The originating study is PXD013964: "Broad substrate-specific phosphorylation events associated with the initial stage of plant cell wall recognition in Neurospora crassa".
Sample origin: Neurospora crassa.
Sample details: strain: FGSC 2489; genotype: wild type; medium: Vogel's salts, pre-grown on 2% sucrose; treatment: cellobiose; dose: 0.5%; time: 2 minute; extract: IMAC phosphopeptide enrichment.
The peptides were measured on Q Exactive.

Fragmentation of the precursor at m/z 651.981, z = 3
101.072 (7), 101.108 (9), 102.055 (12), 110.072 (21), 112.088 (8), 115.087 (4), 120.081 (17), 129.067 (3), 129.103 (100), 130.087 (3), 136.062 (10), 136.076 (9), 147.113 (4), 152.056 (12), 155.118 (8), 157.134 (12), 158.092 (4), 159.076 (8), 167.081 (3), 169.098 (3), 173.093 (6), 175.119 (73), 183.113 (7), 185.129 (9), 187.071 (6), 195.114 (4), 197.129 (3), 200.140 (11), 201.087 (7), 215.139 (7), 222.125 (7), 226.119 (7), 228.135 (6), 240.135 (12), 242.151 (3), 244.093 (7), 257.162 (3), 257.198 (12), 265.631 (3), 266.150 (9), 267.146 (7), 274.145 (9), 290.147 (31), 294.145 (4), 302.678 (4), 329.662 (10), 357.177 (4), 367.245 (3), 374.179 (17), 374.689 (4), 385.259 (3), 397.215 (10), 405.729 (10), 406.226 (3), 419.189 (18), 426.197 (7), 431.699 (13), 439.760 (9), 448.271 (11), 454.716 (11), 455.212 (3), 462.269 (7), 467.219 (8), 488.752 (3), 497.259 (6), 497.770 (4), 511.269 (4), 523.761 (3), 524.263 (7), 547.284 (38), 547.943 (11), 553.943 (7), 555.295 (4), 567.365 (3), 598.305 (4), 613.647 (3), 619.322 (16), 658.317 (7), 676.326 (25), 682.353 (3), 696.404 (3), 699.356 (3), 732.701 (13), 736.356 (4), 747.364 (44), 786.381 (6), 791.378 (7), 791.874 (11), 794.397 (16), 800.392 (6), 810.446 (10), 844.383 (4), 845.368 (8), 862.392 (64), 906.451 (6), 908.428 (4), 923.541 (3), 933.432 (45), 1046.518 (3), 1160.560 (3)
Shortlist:
- KKQS(ph)LENLADAEKEDR (very high, 99%)
Chemical formula: C77H133N24O33P | Theoretical neutral mass: 1952.9204 Da | Matched intensity: 68% | Neutral mass: 1952.921 Da | Residues whose order the peaks leave open: S4-E6
Ions assigned: 175.12 (y1+), 290.15 (y2+), 419.19 (y3+), 547.28 (y4+), 274.15 (y4++), 676.33 (y5+), 747.36 (y6+), 862.39 (y7+), 431.70 (y7++), 933.43 (y8+), 467.22 (y8++), 1046.52 (y9+), 523.76 (y9++), 1160.56 (y10+), 257.20 (b2+), 129.10 (b2++), 385.26 (b3+), 908.43 (b7+), 454.72 (b7++), 158.09 (y1-NH3+), 265.63 (y4-NH3++), 658.32 (y5-H2O+), 329.66 (y5-H2O++), 844.38 (y7-H2O+), 845.37 (y7-NH3+), 736.36 (y13-H3PO4++), 800.39 (y14-H3PO4++), 367.25 (b3-H2O+), 567.37 (b5-H3PO4+), 696.40 (b6-H3PO4+), 810.45 (b7-H3PO4+), 405.73 (b7-H3PO4++), 923.54 (b8-H3PO4+), 462.27 (b8-H3PO4++), 555.30 (b10-H3PO4++), 101.11 (a1+), 619.32 (precursor-H3PO4+++), 157.13 (int LA-CO), 159.08 (int AD-CO), 173.09 (int AE-CO), 185.13 (int LA), 187.07 (int AD), 200.14 (int NL-CO), 201.09 (int AE), 228.14 (int NL), 244.09 (int EN), 257.16 (int KQ), 357.18 (int LEN), 101.07 (imm(Q)), 102.06 (imm(E)), 112.09 (imm(R-NH3)), 406.23 (b7-H3PO4++ iso1), 455.21 (b7++ iso1)